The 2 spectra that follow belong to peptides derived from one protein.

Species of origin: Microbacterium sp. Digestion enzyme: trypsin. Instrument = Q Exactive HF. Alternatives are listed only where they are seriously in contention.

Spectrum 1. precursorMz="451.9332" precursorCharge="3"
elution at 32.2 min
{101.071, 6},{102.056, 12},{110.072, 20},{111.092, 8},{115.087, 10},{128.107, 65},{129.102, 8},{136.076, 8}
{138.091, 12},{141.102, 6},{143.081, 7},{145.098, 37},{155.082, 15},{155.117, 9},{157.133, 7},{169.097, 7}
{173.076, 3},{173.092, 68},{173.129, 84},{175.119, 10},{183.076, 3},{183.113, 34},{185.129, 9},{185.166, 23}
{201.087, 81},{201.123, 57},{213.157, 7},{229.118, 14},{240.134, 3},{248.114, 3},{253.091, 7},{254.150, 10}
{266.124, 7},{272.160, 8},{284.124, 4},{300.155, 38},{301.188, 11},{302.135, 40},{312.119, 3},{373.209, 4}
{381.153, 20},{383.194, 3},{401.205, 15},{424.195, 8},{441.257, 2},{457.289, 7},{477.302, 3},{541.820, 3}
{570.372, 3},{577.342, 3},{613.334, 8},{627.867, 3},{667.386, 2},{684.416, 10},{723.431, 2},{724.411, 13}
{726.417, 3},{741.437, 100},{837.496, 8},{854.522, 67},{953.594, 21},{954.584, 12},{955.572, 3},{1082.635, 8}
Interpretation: VTAEVIGNLRGPK
Chance of being right: 0.99
Fragment matches: 102.056 = imm(E), 129.102 = y_1-H2O, 145.098 = TA-CO internal, 155.082 = GP internal, 173.092 = TA internal, 173.129 = a_2, 183.076 = AE-H2O internal, 183.113 = b_2-H2O, 201.087 = AE internal, 201.123 = b_2, 229.118 = EV internal, 254.150 = b_3-H2O, 272.160 = b_3, 284.124 = TAE-H2O internal, 300.155 = AEV internal, 301.188 = y_3, 302.135 = TAE internal, 373.209 = a_4, 383.194 = b_4-H2O, 401.205 = b_4, 441.257 = GNLR internal, 457.289 = y_4, 477.302 = y_9++, 541.820 = y_10++, 570.372 = y_5, 577.342 = y_11++, 627.867 = y_12++, 667.386 = y_6-NH3, 684.416 = y_6, 724.411 = y_7-NH3, 741.437 = y_7, 837.496 = y_8-NH3, 854.522 = y_8, 953.594 = y_9, 1082.635 = y_10

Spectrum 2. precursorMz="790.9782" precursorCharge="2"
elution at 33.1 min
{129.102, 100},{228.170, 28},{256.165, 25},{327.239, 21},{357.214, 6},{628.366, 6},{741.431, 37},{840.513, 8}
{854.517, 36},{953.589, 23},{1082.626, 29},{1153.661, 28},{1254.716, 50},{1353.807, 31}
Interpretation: VKVTAEVIGNLRGPK
Chance of being right: 0.99
Fragment matches: 129.102 = y_1-H2O, 228.170 = b_2, 327.239 = b_3, 628.366 = b_6, 741.431 = y_7, 840.513 = b_8, 854.517 = y_8, 953.589 = y_9, 1082.626 = y_10, 1153.661 = y_11, 1254.716 = y_12

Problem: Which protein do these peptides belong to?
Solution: 50S ribosomal protein L21 (rplU, A0ACD4BAA8, Microbacterium maritypicum).

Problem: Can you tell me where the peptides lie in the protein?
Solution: VKVTAEVIGNLRGPK (57-71), VTAEVIGNLRGPK (59-71).

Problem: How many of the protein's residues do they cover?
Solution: 15%, that is 15 of 102 residues.